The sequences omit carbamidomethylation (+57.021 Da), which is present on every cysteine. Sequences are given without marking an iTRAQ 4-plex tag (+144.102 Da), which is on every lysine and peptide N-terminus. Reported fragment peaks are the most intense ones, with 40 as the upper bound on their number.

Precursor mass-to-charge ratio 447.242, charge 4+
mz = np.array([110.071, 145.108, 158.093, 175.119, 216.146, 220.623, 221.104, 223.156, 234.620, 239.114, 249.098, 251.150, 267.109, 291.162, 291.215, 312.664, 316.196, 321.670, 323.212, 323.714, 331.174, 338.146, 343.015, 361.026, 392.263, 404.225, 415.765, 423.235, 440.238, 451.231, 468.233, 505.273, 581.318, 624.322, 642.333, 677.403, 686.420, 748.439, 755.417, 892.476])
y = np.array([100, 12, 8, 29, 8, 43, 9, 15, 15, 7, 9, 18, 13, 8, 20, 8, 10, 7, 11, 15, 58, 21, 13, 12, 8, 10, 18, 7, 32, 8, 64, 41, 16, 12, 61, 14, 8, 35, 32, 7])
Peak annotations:
ion	m/z
H immonium	110.071
whole tag	145.108
y1-NH3	158.093
y1	175.119
b1	216.146
internal-HT-H2O	221.104
internal-HL-CO	223.156
b3 2+	234.620
internal-HT	239.114
internal-EH-H2O	249.098
internal-HL	251.150
internal-EH	267.109
b4 2+	291.162
y5-H2O 2+	312.664
y5 2+	321.670
b2	331.174
internal-AEH	338.146
y3	404.225
internal-LAEH	451.231
b3	468.233
y4	505.273
b4	581.318
y5-H2O	624.322
y5	642.333
y6	755.417
y7	892.476
Shortlist: {"ADHLLAEHLHTQTR": 0.99}
Modifications: only the fixed ones | Elemental formula: C74[13C]3H124N25[15N]O23 | Calculated monoisotopic mass: 1784.9404 Da | Matched intensity: 71% | Organism: Mus musculus | Order not shown by the fragments: L5-E7, Q12-T13

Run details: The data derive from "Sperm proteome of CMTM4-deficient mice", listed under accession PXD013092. Organism(s): Mus musculus. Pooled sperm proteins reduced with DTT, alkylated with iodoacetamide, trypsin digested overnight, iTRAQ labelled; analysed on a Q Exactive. Sample details: material: sperm; itraq mix: Cmtm4 knockout and wild type. Proteins were cut into peptides with trypsin. MS/MS acquired on Q Exactive.